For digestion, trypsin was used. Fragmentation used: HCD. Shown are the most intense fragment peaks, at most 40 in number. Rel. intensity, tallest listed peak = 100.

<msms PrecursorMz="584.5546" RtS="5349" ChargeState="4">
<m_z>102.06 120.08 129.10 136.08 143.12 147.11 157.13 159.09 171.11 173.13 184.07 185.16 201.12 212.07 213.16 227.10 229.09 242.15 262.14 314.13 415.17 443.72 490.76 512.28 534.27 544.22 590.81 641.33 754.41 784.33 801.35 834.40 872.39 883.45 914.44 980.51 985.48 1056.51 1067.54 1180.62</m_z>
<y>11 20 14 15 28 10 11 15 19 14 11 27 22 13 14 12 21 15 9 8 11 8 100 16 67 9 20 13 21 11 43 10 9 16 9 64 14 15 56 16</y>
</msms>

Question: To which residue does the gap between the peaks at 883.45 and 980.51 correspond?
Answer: That is a gap of 97.06, so it matches proline (P) (residue mass 97.05).

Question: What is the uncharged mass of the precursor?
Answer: Neutral mass: 2334.189 Da; formula: (m/z − 1.00728) × 4.

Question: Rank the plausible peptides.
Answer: NNWEKEIAAVISPELEHLDK
Assignment confidence: almost certain
Alternative assignments: none

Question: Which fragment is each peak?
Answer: y1 147.11 | y2 262.14 | y4 512.28 | y5 641.33 | y6 754.41 | y7 883.45 | y8 980.51 | y8++ 490.76 | y9 1067.54 | y9++ 534.27 | y10 1180.62 | y10++ 590.81 | b2 229.09 | b3 415.17 | b4 544.22 | b6 801.35 | b7 914.44 | b8 985.48 | b9 1056.51 | y1-H2O 129.10 | b2-NH3 212.07 | b6-NH3 784.33 | AV-CO internal 143.12 | AV internal 171.11 | IS-CO internal 173.13 | VI-CO internal 185.16 | IS internal 201.12 | VI internal 213.16 | PE internal 227.10 | AAV internal 242.15 | SPE internal 314.13 | immonium E 102.06 | immonium W 159.09